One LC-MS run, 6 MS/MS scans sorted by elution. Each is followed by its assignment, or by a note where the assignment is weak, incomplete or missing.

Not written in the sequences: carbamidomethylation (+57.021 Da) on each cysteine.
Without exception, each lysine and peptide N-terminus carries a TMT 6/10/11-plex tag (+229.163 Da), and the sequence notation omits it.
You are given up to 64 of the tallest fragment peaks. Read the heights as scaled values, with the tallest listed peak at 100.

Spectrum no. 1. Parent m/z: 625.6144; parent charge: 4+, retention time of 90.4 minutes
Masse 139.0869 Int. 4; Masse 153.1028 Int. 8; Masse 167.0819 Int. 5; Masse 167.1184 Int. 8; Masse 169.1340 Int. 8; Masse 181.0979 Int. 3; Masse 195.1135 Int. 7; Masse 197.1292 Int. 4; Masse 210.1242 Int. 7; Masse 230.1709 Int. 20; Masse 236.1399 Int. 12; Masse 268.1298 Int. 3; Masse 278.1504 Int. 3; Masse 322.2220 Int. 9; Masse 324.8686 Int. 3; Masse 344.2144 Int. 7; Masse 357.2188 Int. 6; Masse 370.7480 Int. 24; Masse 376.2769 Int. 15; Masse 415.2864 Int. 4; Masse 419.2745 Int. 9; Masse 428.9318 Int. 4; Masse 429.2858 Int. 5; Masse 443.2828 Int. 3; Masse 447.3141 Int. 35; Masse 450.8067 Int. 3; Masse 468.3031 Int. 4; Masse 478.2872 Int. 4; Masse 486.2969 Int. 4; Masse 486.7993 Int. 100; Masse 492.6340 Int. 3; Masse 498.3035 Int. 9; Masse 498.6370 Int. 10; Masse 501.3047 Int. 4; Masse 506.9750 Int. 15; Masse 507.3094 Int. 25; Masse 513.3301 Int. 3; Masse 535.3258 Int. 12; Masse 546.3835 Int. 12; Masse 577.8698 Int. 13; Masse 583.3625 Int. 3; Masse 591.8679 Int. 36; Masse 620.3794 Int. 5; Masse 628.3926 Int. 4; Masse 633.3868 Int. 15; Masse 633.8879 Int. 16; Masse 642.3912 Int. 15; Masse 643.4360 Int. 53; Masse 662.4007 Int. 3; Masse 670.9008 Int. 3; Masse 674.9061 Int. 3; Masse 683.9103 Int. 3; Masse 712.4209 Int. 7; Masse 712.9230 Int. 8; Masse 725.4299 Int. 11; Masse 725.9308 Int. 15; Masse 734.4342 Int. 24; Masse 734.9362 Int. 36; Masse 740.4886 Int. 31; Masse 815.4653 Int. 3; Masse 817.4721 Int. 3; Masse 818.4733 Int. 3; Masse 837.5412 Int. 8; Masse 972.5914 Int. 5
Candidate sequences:
#1 NVGKDPLTT(+79.97)TPPPPVAK - 0.35
#2 NVGKDPLT(+79.97)TTPPPPVAK - 0.35
#3 NVGKDPLTTT(+79.97)PPPPVAK - 0.30
Too few site-determining ions to place the modification firmly.
Protein: Arf-GAP with SH3 domain, ANK repeat and PH domain-containing protein 2 (Asap2, Q7SIG6); Observed mass: 2498.428 Da
Annotated peaks (first sequence):
Masse 139.0869 Int. 4 <unknown>; Masse 153.1028 Int. 8 <unknown>; Masse 167.0819 Int. 5 <unknown>; Masse 167.1184 Int. 8 <int. PP-CO>; Masse 169.1340 Int. 8 <int. PV-CO>; Masse 181.0979 Int. 3 <unknown>; Masse 195.1135 Int. 7 <int. PP>; Masse 197.1292 Int. 4 <int. PV>; Masse 210.1242 Int. 7 <unknown>; Masse 230.1709 Int. 20 <tag ion>; Masse 236.1399 Int. 12 <unknown>; Masse 268.1298 Int. 3 <unknown>; Masse 278.1504 Int. 3 <unknown>; Masse 322.2220 Int. 9 <y4++>; Masse 324.8686 Int. 3 <unknown>; Masse 344.2144 Int. 7 <b1>; Masse 357.2188 Int. 6 <unknown>; Masse 370.7480 Int. 24 <y5++>; Masse 376.2769 Int. 15 <y1>; Masse 415.2864 Int. 4 <a2>; Masse 419.2745 Int. 9 <y6++>; Masse 428.9318 Int. 4 <unknown>; Masse 429.2858 Int. 5 <b4++>; Masse 443.2828 Int. 3 <b2>; Masse 447.3141 Int. 35 <y2>; Masse 450.8067 Int. 3 <unknown>; Masse 468.3031 Int. 4 <unknown>; Masse 478.2872 Int. 4 <b5-NH3++>; Masse 486.2969 Int. 4 <unknown>; Masse 486.7993 Int. 100 <b5++>; Masse 492.6340 Int. 3 <unknown>; Masse 498.3035 Int. 9 <unknown>; Masse 498.6370 Int. 10 <unknown>; Masse 501.3047 Int. 4 <unknown>; Masse 506.9750 Int. 15 <unknown>; Masse 507.3094 Int. 25 <unknown>; Masse 513.3301 Int. 3 <unknown>; Masse 535.3258 Int. 12 <b6++>; Masse 546.3835 Int. 12 <y3>; Masse 577.8698 Int. 13 <unknown>; Masse 583.3625 Int. 3 <unknown>; Masse 591.8679 Int. 36 <b7++>; Masse 620.3794 Int. 5 <unknown>; Masse 628.3926 Int. 4 <unknown>; Masse 633.3868 Int. 15 <b8-H2O++>; Masse 633.8879 Int. 16 <b8-H2O++ isotope>; Masse 642.3912 Int. 15 <b8++>; Masse 643.4360 Int. 53 <y4>; Masse 662.4007 Int. 3 <unknown>; Masse 670.9008 Int. 3 <unknown>; Masse 674.9061 Int. 3 <unknown>; Masse 683.9103 Int. 3 <b9-H3PO4++>; Masse 712.4209 Int. 7 <unknown>; Masse 712.9230 Int. 8 <unknown>; Masse 725.4299 Int. 11 <unknown>; Masse 725.9308 Int. 15 <unknown>; Masse 734.4342 Int. 24 <b10-H3PO4++>; Masse 734.9362 Int. 36 <b10-H3PO4++ isotope>; Masse 740.4886 Int. 31 <y5>; Masse 815.4653 Int. 3 <unknown>; Masse 817.4721 Int. 3 <unknown>; Masse 818.4733 Int. 3 <unknown>; Masse 837.5412 Int. 8 <y6>; Masse 972.5914 Int. 5 <b5>

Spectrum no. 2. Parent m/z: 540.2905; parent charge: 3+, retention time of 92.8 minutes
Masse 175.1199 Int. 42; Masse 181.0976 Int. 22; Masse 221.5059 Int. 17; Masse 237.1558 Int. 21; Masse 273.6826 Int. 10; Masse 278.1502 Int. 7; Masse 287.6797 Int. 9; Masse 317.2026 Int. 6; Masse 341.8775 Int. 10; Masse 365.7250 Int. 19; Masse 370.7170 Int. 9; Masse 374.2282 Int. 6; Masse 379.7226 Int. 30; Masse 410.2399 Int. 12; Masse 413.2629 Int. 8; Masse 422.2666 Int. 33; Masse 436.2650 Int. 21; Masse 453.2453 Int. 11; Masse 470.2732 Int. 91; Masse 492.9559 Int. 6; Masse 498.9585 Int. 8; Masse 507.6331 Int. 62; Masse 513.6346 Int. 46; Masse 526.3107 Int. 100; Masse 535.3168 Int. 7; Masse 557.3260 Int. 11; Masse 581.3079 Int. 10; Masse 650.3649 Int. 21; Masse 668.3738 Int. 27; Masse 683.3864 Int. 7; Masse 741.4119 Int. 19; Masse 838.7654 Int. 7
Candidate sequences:
#1 SRTPSLPT(+79.97)PPTR - 0.95
Error: +3.3 ppm; Protein: Microtubule-associated protein tau (Mapt, P10637); Observed mass: 1617.850 Da
Annotated peaks:
Masse 175.1199 Int. 42 <y1>; Masse 181.0976 Int. 22 <unknown>; Masse 221.5059 Int. 17 <unknown>; Masse 237.1558 Int. 21 <b2++>; Masse 273.6826 Int. 10 <unknown>; Masse 278.1502 Int. 7 <unknown>; Masse 287.6797 Int. 9 <b3++>; Masse 317.2026 Int. 6 <b1>; Masse 341.8775 Int. 10 <unknown>; Masse 365.7250 Int. 19 <unknown>; Masse 370.7170 Int. 9 <b5-H2O++>; Masse 374.2282 Int. 6 <unknown>; Masse 379.7226 Int. 30 <b5++>; Masse 410.2399 Int. 12 <unknown>; Masse 413.2629 Int. 8 <unknown>; Masse 422.2666 Int. 33 <unknown>; Masse 436.2650 Int. 21 <b6++>; Masse 453.2453 Int. 11 <y4-NH3>; Masse 470.2732 Int. 91 <y4>; Masse 492.9559 Int. 6 <unknown>; Masse 498.9585 Int. 8 <unknown>; Masse 507.6331 Int. 62 <precursor-H3PO4+++>; Masse 513.6346 Int. 46 <unknown>; Masse 526.3107 Int. 100 <b8-H3PO4++>; Masse 535.3168 Int. 7 <unknown>; Masse 557.3260 Int. 11 <b3-NH3>; Masse 581.3079 Int. 10 <unknown>; Masse 650.3649 Int. 21 <y6-H3PO4>; Masse 668.3738 Int. 27 <unknown>; Masse 683.3864 Int. 7 <unknown>; Masse 741.4119 Int. 19 <b5-NH3>; Masse 838.7654 Int. 7 <unknown>

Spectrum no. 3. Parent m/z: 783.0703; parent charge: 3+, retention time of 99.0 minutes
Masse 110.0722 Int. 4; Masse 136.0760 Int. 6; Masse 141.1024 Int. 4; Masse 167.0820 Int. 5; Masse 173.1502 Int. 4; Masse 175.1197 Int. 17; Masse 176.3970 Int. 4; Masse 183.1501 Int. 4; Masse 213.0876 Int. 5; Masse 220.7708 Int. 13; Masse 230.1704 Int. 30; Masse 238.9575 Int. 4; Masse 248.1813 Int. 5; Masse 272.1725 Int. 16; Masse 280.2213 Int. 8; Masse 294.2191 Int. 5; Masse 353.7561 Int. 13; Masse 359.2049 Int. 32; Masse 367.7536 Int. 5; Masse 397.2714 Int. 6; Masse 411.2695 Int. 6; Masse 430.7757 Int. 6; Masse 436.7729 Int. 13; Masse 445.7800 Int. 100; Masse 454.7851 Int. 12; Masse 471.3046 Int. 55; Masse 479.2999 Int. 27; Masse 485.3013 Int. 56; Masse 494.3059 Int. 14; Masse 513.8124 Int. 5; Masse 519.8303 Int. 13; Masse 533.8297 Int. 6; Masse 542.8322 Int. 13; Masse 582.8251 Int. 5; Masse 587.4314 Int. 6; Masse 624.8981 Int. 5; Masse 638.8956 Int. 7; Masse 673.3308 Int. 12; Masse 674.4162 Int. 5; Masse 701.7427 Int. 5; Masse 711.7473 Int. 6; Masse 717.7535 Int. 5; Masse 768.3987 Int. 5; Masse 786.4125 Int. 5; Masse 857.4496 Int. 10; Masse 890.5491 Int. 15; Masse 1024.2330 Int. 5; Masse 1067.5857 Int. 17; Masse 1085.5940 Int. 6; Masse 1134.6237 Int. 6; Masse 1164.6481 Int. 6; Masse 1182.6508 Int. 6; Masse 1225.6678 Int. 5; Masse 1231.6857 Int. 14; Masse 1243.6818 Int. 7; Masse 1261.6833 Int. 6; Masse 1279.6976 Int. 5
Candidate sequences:
#1 KFSS(+79.97)PPPLAIGTSS(+79.97)PSR - 0.65
#2 KFSS(+79.97)PPPLAIGTS(+79.97)SPSR - 0.15
#3 KFSS(+79.97)PPPLAIGT(+79.97)SSPSR - 0.15
Too few site-determining ions to place the modification firmly.
Protein: Ras-specific guanine nucleotide-releasing factor 1 (Rasgrf1, P27671); Observed mass: 2346.189 Da
Annotated peaks (first sequence):
Masse 110.0722 Int. 4 <unknown>; Masse 136.0760 Int. 6 <unknown>; Masse 141.1024 Int. 4 <unknown>; Masse 167.0820 Int. 5 <unknown>; Masse 173.1502 Int. 4 <unknown>; Masse 175.1197 Int. 17 <y1>; Masse 176.3970 Int. 4 <unknown>; Masse 183.1501 Int. 4 <unknown>; Masse 213.0876 Int. 5 <unknown>; Masse 220.7708 Int. 13 <unknown>; Masse 230.1704 Int. 30 <tag ion>; Masse 238.9575 Int. 4 <unknown>; Masse 248.1813 Int. 5 <unknown>; Masse 272.1725 Int. 16 <unknown>; Masse 280.2213 Int. 8 <unknown>; Masse 294.2191 Int. 5 <b1++>; Masse 353.7561 Int. 13 <unknown>; Masse 359.2049 Int. 32 <y3>; Masse 367.7536 Int. 5 <b2++>; Masse 397.2714 Int. 6 <unknown>; Masse 411.2695 Int. 6 <b3++>; Masse 430.7757 Int. 6 <unknown>; Masse 436.7729 Int. 13 <unknown>; Masse 445.7800 Int. 100 <b4-H3PO4++>; Masse 454.7851 Int. 12 <unknown>; Masse 471.3046 Int. 55 <unknown>; Masse 479.2999 Int. 27 <unknown>; Masse 485.3013 Int. 56 <unknown>; Masse 494.3059 Int. 14 <b5-H3PO4++>; Masse 513.8124 Int. 5 <unknown>; Masse 519.8303 Int. 13 <unknown>; Masse 533.8297 Int. 6 <unknown>; Masse 542.8322 Int. 13 <b6-H3PO4++>; Masse 582.8251 Int. 5 <unknown>; Masse 587.4314 Int. 6 <b1>; Masse 624.8981 Int. 5 <unknown>; Masse 638.8956 Int. 7 <unknown>; Masse 673.3308 Int. 12 <y7-H3PO4>; Masse 674.4162 Int. 5 <unknown>; Masse 701.7427 Int. 5 <unknown>; Masse 711.7473 Int. 6 <unknown>; Masse 717.7535 Int. 5 <unknown>; Masse 768.3987 Int. 5 <unknown>; Masse 786.4125 Int. 5 <y8-H3PO4>; Masse 857.4496 Int. 10 <y9-H3PO4>; Masse 890.5491 Int. 15 <b4-H3PO4>; Masse 1024.2330 Int. 5 <unknown>; Masse 1067.5857 Int. 17 <unknown>; Masse 1085.5940 Int. 6 <b5>; Masse 1134.6237 Int. 6 <unknown>; Masse 1164.6481 Int. 6 <y12-H3PO4>; Masse 1182.6508 Int. 6 <unknown>; Masse 1225.6678 Int. 5 <unknown>; Masse 1231.6857 Int. 14 <unknown>; Masse 1243.6818 Int. 7 <unknown>; Masse 1261.6833 Int. 6 <b7-H2O>; Masse 1279.6976 Int. 5 <b7>

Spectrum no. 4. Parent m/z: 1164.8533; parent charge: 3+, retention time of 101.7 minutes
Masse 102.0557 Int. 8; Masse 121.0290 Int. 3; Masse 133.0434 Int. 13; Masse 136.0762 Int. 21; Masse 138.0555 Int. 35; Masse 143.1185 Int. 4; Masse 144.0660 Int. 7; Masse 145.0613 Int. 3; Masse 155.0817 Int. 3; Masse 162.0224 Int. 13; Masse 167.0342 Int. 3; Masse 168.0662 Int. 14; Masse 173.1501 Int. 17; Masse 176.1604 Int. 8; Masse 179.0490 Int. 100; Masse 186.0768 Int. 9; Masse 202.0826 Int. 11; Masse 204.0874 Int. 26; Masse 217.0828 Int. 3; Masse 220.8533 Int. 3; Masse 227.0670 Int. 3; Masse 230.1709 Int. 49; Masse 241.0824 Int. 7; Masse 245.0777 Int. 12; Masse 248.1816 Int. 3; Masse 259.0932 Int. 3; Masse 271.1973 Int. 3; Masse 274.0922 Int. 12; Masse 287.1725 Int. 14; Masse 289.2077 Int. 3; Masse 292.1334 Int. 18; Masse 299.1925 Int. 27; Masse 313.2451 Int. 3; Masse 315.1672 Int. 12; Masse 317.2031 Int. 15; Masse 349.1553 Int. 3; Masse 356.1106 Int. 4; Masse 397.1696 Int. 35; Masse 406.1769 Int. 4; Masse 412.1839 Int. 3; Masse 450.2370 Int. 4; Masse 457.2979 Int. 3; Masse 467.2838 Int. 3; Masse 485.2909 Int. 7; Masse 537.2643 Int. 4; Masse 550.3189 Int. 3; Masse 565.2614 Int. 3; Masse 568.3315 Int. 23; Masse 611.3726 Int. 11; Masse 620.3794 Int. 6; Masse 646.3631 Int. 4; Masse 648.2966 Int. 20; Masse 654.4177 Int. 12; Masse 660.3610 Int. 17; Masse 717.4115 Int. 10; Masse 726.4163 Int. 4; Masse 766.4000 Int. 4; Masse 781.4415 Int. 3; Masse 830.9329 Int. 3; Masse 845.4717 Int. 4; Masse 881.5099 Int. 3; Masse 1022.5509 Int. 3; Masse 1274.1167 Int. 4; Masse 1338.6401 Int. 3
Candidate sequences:
#1 S(+79.97)PATPQAKPDGAAGM(+15.99)AAEEEEDEYSGGLC - 0.85
#2 SPAT(+79.97)PQAKPDGAAGM(+15.99)AAEEEEDEYSGGLC - 0.05
Too few site-determining ions to place the modification firmly.
Error: +6.6 ppm; Protein: Gamma-soluble NSF attachment protein (Napg, Q9CWZ7); Observed mass: 3491.538 Da
Annotated peaks (first sequence):
Masse 102.0557 Int. 8 <imm(E)>; Masse 121.0290 Int. 3 <unknown>; Masse 133.0434 Int. 13 <imm(C(cam))>; Masse 136.0762 Int. 21 <imm(Y)>; Masse 138.0555 Int. 35 <unknown>; Masse 143.1185 Int. 4 <unknown>; Masse 144.0660 Int. 7 <unknown>; Masse 145.0613 Int. 3 <int. SG>; Masse 155.0817 Int. 3 <unknown>; Masse 162.0224 Int. 13 <unknown>; Masse 167.0342 Int. 3 <unknown>; Masse 168.0662 Int. 14 <unknown>; Masse 173.1501 Int. 17 <unknown>; Masse 176.1604 Int. 8 <unknown>; Masse 179.0490 Int. 100 <y1>; Masse 186.0768 Int. 9 <unknown>; Masse 202.0826 Int. 11 <int. SGG>; Masse 204.0874 Int. 26 <unknown>; Masse 217.0828 Int. 3 <int. ED-CO>; Masse 220.8533 Int. 3 <unknown>; Masse 227.0670 Int. 3 <int. ED-H2O>; Masse 230.1709 Int. 49 <tag ion>; Masse 241.0824 Int. 7 <int. EE-H2O>; Masse 245.0777 Int. 12 <int. ED>; Masse 248.1816 Int. 3 <unknown>; Masse 259.0932 Int. 3 <int. EE>; Masse 271.1973 Int. 3 <unknown>; Masse 274.0922 Int. 12 <unknown>; Masse 287.1725 Int. 14 <unknown>; Masse 289.2077 Int. 3 <unknown>; Masse 292.1334 Int. 18 <y2>; Masse 299.1925 Int. 27 <unknown>; Masse 313.2451 Int. 3 <unknown>; Masse 315.1672 Int. 12 <int. SGGL>; Masse 317.2031 Int. 15 <unknown>; Masse 349.1553 Int. 3 <y3>; Masse 356.1106 Int. 4 <unknown>; Masse 397.1696 Int. 35 <b1>; Masse 406.1769 Int. 4 <y4>; Masse 412.1839 Int. 3 <int. PDGAA>; Masse 450.2370 Int. 4 <unknown>; Masse 457.2979 Int. 3 <unknown>; Masse 467.2838 Int. 3 <b3-H3PO4>; Masse 485.2909 Int. 7 <unknown>; Masse 537.2643 Int. 4 <a3>; Masse 550.3189 Int. 3 <unknown>; Masse 565.2614 Int. 3 <b3>; Masse 568.3315 Int. 23 <b4-H3PO4>; Masse 611.3726 Int. 11 <b8-H3PO4++>; Masse 620.3794 Int. 6 <unknown>; Masse 646.3631 Int. 4 <unknown>; Masse 648.2966 Int. 20 <b4-H2O>; Masse 654.4177 Int. 12 <int. PQAK>; Masse 660.3610 Int. 17 <b8++>; Masse 717.4115 Int. 10 <b10-H3PO4++>; Masse 726.4163 Int. 4 <unknown>; Masse 766.4000 Int. 4 <b10++>; Masse 781.4415 Int. 3 <b12-H3PO4++>; Masse 830.9329 Int. 3 <unknown>; Masse 845.4717 Int. 4 <b14-H3PO4++>; Masse 881.5099 Int. 3 <unknown>; Masse 1022.5509 Int. 3 <unknown>; Masse 1274.1167 Int. 4 <unknown>; Masse 1338.6401 Int. 3 <unknown>

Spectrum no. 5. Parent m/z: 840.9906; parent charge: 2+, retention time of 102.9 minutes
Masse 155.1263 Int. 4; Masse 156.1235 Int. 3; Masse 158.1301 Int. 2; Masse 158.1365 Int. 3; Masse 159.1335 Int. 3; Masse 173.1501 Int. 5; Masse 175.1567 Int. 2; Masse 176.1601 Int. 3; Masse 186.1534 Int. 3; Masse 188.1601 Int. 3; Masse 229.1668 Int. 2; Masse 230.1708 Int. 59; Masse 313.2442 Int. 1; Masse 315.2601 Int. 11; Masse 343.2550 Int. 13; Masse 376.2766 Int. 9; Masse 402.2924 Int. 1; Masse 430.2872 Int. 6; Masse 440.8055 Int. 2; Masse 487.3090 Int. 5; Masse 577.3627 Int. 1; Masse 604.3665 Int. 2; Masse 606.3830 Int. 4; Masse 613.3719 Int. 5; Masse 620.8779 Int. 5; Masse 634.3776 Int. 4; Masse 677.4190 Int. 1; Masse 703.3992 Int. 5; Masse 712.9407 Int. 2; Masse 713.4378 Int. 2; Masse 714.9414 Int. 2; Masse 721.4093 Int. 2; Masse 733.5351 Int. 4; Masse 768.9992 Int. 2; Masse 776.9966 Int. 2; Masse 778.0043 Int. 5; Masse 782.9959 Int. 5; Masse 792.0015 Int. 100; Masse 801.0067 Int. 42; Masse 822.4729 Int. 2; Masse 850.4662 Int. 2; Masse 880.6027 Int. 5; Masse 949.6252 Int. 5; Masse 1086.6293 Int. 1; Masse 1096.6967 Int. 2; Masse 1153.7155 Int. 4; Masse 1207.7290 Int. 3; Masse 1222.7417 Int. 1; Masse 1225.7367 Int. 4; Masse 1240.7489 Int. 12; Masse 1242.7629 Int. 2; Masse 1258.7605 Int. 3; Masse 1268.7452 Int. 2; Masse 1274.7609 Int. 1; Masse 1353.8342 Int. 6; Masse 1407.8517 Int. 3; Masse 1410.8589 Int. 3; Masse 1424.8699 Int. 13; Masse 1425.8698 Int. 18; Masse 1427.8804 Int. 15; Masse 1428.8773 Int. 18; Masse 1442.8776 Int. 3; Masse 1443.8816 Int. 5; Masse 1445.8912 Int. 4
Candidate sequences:
#1 LSGFS(+79.97)FKK - 0.99
Error: +2.7 ppm; Protein: Myristoylated alanine-rich C-kinase substrate (Marcks, P26645); Observed mass: 1679.967 Da
Annotated peaks:
Masse 155.1263 Int. 4 <unknown>; Masse 156.1235 Int. 3 <unknown>; Masse 158.1301 Int. 2 <unknown>; Masse 158.1365 Int. 3 <unknown>; Masse 159.1335 Int. 3 <unknown>; Masse 173.1501 Int. 5 <unknown>; Masse 175.1567 Int. 2 <unknown>; Masse 176.1601 Int. 3 <unknown>; Masse 186.1534 Int. 3 <unknown>; Masse 188.1601 Int. 3 <unknown>; Masse 229.1668 Int. 2 <unknown>; Masse 230.1708 Int. 59 <tag ion>; Masse 313.2442 Int. 1 <unknown>; Masse 315.2601 Int. 11 <a1>; Masse 343.2550 Int. 13 <b1>; Masse 376.2766 Int. 9 <y1>; Masse 402.2924 Int. 1 <a2>; Masse 430.2872 Int. 6 <b2>; Masse 440.8055 Int. 2 <unknown>; Masse 487.3090 Int. 5 <b3>; Masse 577.3627 Int. 1 <y6-H3PO4++>; Masse 604.3665 Int. 2 <b7-H3PO4++>; Masse 606.3830 Int. 4 <a4>; Masse 613.3719 Int. 5 <unknown>; Masse 620.8779 Int. 5 <y7-H3PO4++>; Masse 634.3776 Int. 4 <b4>; Masse 677.4190 Int. 1 <unknown>; Masse 703.3992 Int. 5 <b5-H3PO4>; Masse 712.9407 Int. 2 <unknown>; Masse 713.4378 Int. 2 <unknown>; Masse 714.9414 Int. 2 <unknown>; Masse 721.4093 Int. 2 <unknown>; Masse 733.5351 Int. 4 <y2>; Masse 768.9992 Int. 2 <unknown>; Masse 776.9966 Int. 2 <unknown>; Masse 778.0043 Int. 5 <unknown>; Masse 782.9959 Int. 5 <unknown>; Masse 792.0015 Int. 100 <precursor-H3PO4++>; Masse 801.0067 Int. 42 <unknown>; Masse 822.4729 Int. 2 <unknown>; Masse 850.4662 Int. 2 <b6-H3PO4>; Masse 880.6027 Int. 5 <y3>; Masse 949.6252 Int. 5 <y4-H3PO4>; Masse 1086.6293 Int. 1 <unknown>; Masse 1096.6967 Int. 2 <y5-H3PO4>; Masse 1153.7155 Int. 4 <y6-H3PO4>; Masse 1207.7290 Int. 3 <b7-H3PO4>; Masse 1222.7417 Int. 1 <unknown>; Masse 1225.7367 Int. 4 <unknown>; Masse 1240.7489 Int. 12 <y7-H3PO4>; Masse 1242.7629 Int. 2 <unknown>; Masse 1258.7605 Int. 3 <unknown>; Masse 1268.7452 Int. 2 <unknown>; Masse 1274.7609 Int. 1 <unknown>; Masse 1353.8342 Int. 6 <unknown>; Masse 1407.8517 Int. 3 <unknown>; Masse 1410.8589 Int. 3 <unknown>; Masse 1424.8699 Int. 13 <unknown>; Masse 1425.8698 Int. 18 <unknown>; Masse 1427.8804 Int. 15 <unknown>; Masse 1428.8773 Int. 18 <unknown>; Masse 1442.8776 Int. 3 <unknown>; Masse 1443.8816 Int. 5 <unknown>; Masse 1445.8912 Int. 4 <unknown>

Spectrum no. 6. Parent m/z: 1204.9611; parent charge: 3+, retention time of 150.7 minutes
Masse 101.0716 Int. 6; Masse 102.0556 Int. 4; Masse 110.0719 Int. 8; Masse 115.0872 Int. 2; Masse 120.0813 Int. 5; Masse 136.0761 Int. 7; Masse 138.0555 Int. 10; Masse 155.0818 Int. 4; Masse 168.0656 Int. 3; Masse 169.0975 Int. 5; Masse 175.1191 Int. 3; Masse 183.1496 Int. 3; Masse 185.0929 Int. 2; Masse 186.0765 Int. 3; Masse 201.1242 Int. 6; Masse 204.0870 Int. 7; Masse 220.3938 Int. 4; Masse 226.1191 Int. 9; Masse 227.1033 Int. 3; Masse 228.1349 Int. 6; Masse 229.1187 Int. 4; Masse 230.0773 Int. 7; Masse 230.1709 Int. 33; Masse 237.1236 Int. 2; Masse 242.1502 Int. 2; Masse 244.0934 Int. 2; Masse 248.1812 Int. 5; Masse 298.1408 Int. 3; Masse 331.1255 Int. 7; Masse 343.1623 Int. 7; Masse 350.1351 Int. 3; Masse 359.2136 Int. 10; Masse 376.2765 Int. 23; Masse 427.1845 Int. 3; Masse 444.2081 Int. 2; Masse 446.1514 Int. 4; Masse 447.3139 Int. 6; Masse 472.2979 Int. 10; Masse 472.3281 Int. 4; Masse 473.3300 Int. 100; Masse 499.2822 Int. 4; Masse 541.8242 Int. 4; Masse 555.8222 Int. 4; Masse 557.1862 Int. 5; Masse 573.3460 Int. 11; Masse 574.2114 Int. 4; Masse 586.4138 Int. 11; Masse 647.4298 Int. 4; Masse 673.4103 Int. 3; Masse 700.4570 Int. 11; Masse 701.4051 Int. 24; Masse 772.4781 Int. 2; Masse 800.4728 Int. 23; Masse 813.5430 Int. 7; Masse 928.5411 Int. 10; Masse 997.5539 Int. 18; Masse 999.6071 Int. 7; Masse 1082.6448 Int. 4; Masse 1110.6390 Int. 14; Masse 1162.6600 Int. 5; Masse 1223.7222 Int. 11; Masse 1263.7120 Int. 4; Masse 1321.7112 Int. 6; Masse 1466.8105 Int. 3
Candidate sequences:
#1 EITQVQS(+79.97)LIQDTNDINDITYADLNLPK - 0.99
Error: +6.6 ppm; Protein: Tyrosine-protein phosphatase non-receptor type substrate 1 (Sirpa, P97797); Observed mass: 3611.861 Da
Annotated peaks:
Masse 101.0716 Int. 6 <imm(Q)>; Masse 102.0556 Int. 4 <imm(E)>; Masse 110.0719 Int. 8 <unknown>; Masse 115.0872 Int. 2 <unknown>; Masse 120.0813 Int. 5 <unknown>; Masse 136.0761 Int. 7 <imm(Y)>; Masse 138.0555 Int. 10 <unknown>; Masse 155.0818 Int. 4 <unknown>; Masse 168.0656 Int. 3 <unknown>; Masse 169.0975 Int. 5 <unknown>; Masse 175.1191 Int. 3 <unknown>; Masse 183.1496 Int. 3 <unknown>; Masse 185.0929 Int. 2 <unknown>; Masse 186.0765 Int. 3 <unknown>; Masse 201.1242 Int. 6 <int. DI-CO>; Masse 204.0870 Int. 7 <unknown>; Masse 220.3938 Int. 4 <unknown>; Masse 226.1191 Int. 9 <unknown>; Masse 227.1033 Int. 3 <unknown>; Masse 228.1349 Int. 6 <int. QV>; Masse 229.1187 Int. 4 <int. DI>; Masse 230.0773 Int. 7 <int. ND>; Masse 230.1709 Int. 33 <tag ion>; Masse 237.1236 Int. 2 <unknown>; Masse 242.1502 Int. 2 <int. IQ>; Masse 244.0934 Int. 2 <int. QD>; Masse 248.1812 Int. 5 <unknown>; Masse 298.1408 Int. 3 <unknown>; Masse 331.1255 Int. 7 <int. DTN>; Masse 343.1623 Int. 7 <int. NDI>; Masse 350.1351 Int. 3 <int. YAD>; Masse 359.2136 Int. 10 <b1>; Masse 376.2765 Int. 23 <y1>; Masse 427.1845 Int. 3 <unknown>; Masse 444.2081 Int. 2 <int. TNDI>; Masse 446.1514 Int. 4 <int. DTND>; Masse 447.3139 Int. 6 <unknown>; Masse 472.2979 Int. 10 <b2>; Masse 472.3281 Int. 4 <unknown>; Masse 473.3300 Int. 100 <y2>; Masse 499.2822 Int. 4 <unknown>; Masse 541.8242 Int. 4 <unknown>; Masse 555.8222 Int. 4 <unknown>; Masse 557.1862 Int. 5 <unknown>; Masse 573.3460 Int. 11 <b3>; Masse 574.2114 Int. 4 <unknown>; Masse 586.4138 Int. 11 <y3>; Masse 647.4298 Int. 4 <unknown>; Masse 673.4103 Int. 3 <a4>; Masse 700.4570 Int. 11 <y4>; Masse 701.4051 Int. 24 <b4>; Masse 772.4781 Int. 2 <a5>; Masse 800.4728 Int. 23 <b5>; Masse 813.5430 Int. 7 <y5>; Masse 928.5411 Int. 10 <unknown>; Masse 997.5539 Int. 18 <b7-H3PO4>; Masse 999.6071 Int. 7 <y7>; Masse 1082.6448 Int. 4 <unknown>; Masse 1110.6390 Int. 14 <b8-H3PO4>; Masse 1162.6600 Int. 5 <y8>; Masse 1223.7222 Int. 11 <b9-H3PO4>; Masse 1263.7120 Int. 4 <y9>; Masse 1321.7112 Int. 6 <b9>; Masse 1466.8105 Int. 3 <b11-H3PO4>

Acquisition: The origin of the sample is Mus musculus. Urea lysis, trypsin digestion, TMT 6/10-plex labelling, pTyr IP plus IMAC, pSer/pThr motif IP, high-pH fractionation, Fe-NTA; nanoLC-MS/MS on Q Exactive Plus/HF-X Orbitrap, HCD. The sample: method: TMT labelled, phosphopeptide enrichment, LC-MS/MS. Peptides were produced with trypsin as the protease. The technique used to fragment the peptides was HCD.